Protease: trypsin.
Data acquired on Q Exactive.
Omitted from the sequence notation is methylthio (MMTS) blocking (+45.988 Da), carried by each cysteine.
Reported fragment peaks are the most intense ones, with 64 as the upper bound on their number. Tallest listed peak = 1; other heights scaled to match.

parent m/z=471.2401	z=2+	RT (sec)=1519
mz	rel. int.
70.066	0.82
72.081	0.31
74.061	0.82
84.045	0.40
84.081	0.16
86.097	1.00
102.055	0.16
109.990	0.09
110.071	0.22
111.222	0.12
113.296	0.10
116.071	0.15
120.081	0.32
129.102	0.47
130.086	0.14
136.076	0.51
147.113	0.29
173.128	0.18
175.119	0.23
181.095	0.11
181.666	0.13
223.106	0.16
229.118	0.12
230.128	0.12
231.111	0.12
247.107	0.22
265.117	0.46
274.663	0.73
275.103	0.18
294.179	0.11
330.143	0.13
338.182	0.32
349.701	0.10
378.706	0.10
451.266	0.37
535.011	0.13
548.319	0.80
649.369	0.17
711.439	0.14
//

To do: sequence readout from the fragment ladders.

Precursor: m/z 471.2401; charge: 2+; neutral mass: 940.466 Da.

y series (read from the C-terminus; start 19.018, water plus a proton):
y1 175.119: +156.101 = R
y2 338.182: +163.063 = Y
y3 451.266: +113.084 = L/I
y4 548.319: +97.053 = P
y5 649.369: +101.050 = T
Remaining mass between the last y ion and MH+: 292.10 = a gap (could be E + Y, in either order)

What the steps support is [292.10 Da]TPLYR; they leave the rest open. Read L as L or I.

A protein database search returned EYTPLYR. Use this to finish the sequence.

The gap of 292.10 is EY, calculated 292.106.
Its calculated mass is 940.465 Da, and the precursor gives 940.466.

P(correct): 98%
Peak identities: imm. P at 70.066; imm. T at 74.061; imm. E-H2O at 84.045; imm. L/I at 86.097; a1 at 102.055; imm. Y at 136.076; y1 at 175.119; a2 at 265.117; y4(2+) at 274.663; b2-H2O at 275.103; y2 at 338.182; y3 at 451.266; y4 at 548.319; y5 at 649.369